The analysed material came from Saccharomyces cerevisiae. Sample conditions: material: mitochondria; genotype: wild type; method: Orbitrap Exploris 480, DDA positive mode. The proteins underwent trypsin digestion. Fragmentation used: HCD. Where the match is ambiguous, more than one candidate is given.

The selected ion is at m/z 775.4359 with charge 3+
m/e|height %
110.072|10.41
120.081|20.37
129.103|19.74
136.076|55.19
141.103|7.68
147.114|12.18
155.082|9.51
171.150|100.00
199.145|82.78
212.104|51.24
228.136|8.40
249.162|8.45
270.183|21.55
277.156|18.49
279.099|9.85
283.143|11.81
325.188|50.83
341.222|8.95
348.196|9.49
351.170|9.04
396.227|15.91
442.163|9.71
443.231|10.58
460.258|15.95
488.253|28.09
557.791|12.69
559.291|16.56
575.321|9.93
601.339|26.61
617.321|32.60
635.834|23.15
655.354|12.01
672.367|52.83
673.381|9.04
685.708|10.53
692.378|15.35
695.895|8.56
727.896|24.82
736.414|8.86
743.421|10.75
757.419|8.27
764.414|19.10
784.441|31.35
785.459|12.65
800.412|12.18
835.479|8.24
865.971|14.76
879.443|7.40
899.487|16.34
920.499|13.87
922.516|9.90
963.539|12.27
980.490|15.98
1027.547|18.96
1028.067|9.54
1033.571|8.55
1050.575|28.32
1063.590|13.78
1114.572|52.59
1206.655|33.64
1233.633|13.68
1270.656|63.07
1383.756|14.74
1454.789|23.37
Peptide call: VVAPNLYIAIGVSGAVQHLAGM(+15.99)K
ID confidence: 99%
Precursor mass error: +5.9 ppm
Intensity explained: 74%
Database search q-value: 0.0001
Residues whose order the peaks leave open: P4-N5, G11-V12, G14-A15, Q17-A20, G21-M22
Interpreted peaks: 110.072 (imm(H)), 129.103 (y1-H2O), 136.076 (imm(Y)), 147.114 (y1), 171.150 (a2), 199.145 (b2), 212.104 (internal PN), 228.136 (internal NL), 249.162 (internal LY-CO), 270.183 (b3), 277.156 (internal LY), 283.143 (internal APN), 325.188 (internal PNL), 341.222 (internal AIGV), 348.196 (internal YIA), 351.170 (y3), 396.227 (internal APNL), 488.253 (internal PNLY), 557.791 (y11++), 601.339 (internal PNLYI), 635.834 (y13++), 685.708 (y20+++), 692.378 (y14++), 695.895 (y15-CH4SO++), 727.896 (y15++), 736.414 (y7-CH4SO), 757.419 (b7), 784.441 (y16++), 800.412 (y7), 835.479 (y8-CH4SO), 865.971 (y17++), 899.487 (y8), 922.516 (y18++), 963.539 (y10-CH4SO), 1027.547 (y10), 1028.067 (y20++), 1050.575 (y11-CH4SO), 1063.590 (y21++), 1114.572 (y11), 1270.656 (y13), 1383.756 (y14), 1454.789 (y15)